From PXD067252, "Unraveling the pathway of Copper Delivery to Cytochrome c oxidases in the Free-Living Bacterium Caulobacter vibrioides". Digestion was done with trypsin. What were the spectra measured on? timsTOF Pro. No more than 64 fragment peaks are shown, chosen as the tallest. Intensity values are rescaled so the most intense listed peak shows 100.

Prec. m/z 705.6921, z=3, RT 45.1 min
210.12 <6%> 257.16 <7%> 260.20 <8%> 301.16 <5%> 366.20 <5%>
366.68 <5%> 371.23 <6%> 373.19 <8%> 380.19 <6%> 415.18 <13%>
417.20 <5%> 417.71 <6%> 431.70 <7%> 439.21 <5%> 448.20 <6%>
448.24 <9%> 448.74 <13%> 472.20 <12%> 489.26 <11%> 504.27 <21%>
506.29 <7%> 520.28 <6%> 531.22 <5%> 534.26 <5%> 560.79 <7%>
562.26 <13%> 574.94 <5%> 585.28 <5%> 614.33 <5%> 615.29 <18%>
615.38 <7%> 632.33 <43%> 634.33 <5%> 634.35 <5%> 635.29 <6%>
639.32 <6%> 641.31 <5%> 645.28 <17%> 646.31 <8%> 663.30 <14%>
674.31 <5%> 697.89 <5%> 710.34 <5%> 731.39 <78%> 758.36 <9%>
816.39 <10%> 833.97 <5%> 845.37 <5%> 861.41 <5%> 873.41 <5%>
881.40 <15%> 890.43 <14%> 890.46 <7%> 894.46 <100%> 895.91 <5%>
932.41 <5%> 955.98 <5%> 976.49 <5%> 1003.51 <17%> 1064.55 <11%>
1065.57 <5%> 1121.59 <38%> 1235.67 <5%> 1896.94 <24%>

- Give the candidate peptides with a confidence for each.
  AFPTTDFTLGGLYVQDEIK
How sure: near certain, 99%

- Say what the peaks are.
  260.20: y2, 504.27: y4, 632.33: y5, 731.39: y6, 366.20: y6++, 894.46: y7, 1064.55: y9, 1121.59: y10, 1896.94: y17, 881.40: b8, 371.23: y3-H2O, 614.33: y5-H2O, 615.29: b6-H2O, 976.49: b9-H2O, 415.18: PTTD internal, 472.20: VQDE internal, 663.30: PTTDFT internal

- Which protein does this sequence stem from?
  TonB-dependent outer membrane channel HutA (hutA, A0A0H3CA06), residues 414 to 432.

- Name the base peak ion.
  m/z 894.46 represents y7, namely the last 7 residues (YVQDEIK), charge 1+.

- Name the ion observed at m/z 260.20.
  Peak at m/z 260.20, assigned y2: the last 2 residues (IK), charge 1+.

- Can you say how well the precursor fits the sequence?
  Calculated m/z 705.6930 implies an error of -1.3 ppm.